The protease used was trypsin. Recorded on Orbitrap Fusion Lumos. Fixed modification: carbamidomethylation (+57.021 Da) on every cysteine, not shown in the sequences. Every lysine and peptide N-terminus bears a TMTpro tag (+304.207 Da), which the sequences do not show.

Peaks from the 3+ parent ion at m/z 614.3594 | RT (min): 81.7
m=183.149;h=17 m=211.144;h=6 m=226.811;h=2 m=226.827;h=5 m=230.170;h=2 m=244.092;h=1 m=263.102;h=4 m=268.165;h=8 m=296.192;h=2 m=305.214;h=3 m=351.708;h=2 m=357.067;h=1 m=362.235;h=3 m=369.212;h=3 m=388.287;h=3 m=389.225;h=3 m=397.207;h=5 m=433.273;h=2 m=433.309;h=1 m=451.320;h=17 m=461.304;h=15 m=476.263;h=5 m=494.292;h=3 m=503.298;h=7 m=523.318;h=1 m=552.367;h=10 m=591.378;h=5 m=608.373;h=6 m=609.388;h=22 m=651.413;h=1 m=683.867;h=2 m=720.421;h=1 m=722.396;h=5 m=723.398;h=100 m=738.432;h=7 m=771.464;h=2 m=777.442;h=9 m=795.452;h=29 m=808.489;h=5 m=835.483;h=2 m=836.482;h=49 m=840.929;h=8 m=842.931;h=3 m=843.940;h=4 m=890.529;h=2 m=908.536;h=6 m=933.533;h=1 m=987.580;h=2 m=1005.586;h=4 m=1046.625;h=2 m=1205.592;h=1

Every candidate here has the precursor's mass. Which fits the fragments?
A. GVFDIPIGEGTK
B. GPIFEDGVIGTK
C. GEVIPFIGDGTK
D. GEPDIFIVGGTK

(A)
Matching the b and y ions to the spectrum gives 15 for A, 4 for B, 4 for C and 4 for D.

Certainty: 99%
Peaks accounted for:
ion	m/z
internal IP-CO	183.15
internal IP	211.14
internal GEG	244.09
internal FD	263.10
internal PIG	268.17
y3-H2O++	296.19
whole tag	305.21
b1	362.24
y5-H2O++	389.23
internal PIGE	397.21
a2	433.31
y1	451.32
b2	461.30
y7-H2O++	494.29
y7++	503.30
y2	552.37
y3-H2O	591.38
b3	608.37
y3	609.39
y4-H2O	720.42
b4	723.40
y4	738.43
y5-H2O	777.44
y5	795.45
a5	808.49
b5	836.48
y6-H2O	890.53
y6	908.54
b6	933.53
y7-H2O	987.58
y7	1005.59
b7	1046.63